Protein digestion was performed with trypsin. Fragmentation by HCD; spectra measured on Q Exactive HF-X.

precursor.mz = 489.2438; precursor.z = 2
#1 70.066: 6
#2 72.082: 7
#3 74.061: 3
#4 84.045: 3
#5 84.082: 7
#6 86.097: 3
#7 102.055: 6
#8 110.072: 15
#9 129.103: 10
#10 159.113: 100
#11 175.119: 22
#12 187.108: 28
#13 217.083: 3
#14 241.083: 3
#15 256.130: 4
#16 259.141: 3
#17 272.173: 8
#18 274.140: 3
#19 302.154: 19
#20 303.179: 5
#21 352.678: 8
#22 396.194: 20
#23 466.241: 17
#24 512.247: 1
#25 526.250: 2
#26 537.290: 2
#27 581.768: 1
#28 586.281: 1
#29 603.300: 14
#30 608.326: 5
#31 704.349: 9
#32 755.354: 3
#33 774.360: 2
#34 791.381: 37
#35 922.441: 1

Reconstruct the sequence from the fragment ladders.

The 2+ precursor ion, m/z 489.2438, has neutral mass 976.473 Da.

Reading the y ions from the C-terminus, with water plus a proton (19.018) as the start:
y1 175.119: +156.101 = R
y2 303.179: +128.060 = Q
y3 466.241: +163.062 = Y
y4 603.300: +137.059 = H
y5 704.349: +101.049 = T
y6 791.381: +87.032 = S
MH+ exceeds the last y ion by 186.10, corresponding to maybe S + V; order not shown

Stepping through the b ions from the N-terminus, beginning from a proton (1.007):
b2 187.108: +186.101 = maybe S + V; order not shown
b3 274.140: +87.032 = S
b5 512.247: +238.107 = maybe H + T; order not shown
Last b ion to whole peptide (MH+, less water): 447.22 = residues left unassigned

What the steps support is [186.101 Da]STHYQR; they leave the rest open.

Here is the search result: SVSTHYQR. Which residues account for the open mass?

186.101 = SV (calculated 186.100)
The peptide's calculated mass is 976.473 Da.

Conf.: 99%
Assigned peaks: 175.119 (y1); 303.179 (y2); 466.241 (y3); 603.300 (y4); 302.154 (y4^2); 704.349 (y5); 352.678 (y5^2); 791.381 (y6); 396.194 (y6^2); 187.108 (b2); 274.140 (b3); 512.247 (b5); 774.360 (y6-NH3); 256.130 (b3-H2O); 159.113 (a2); 72.082 (imm. V); 74.061 (imm. T); 84.045 (imm. Q-NH3); 110.072 (imm. H)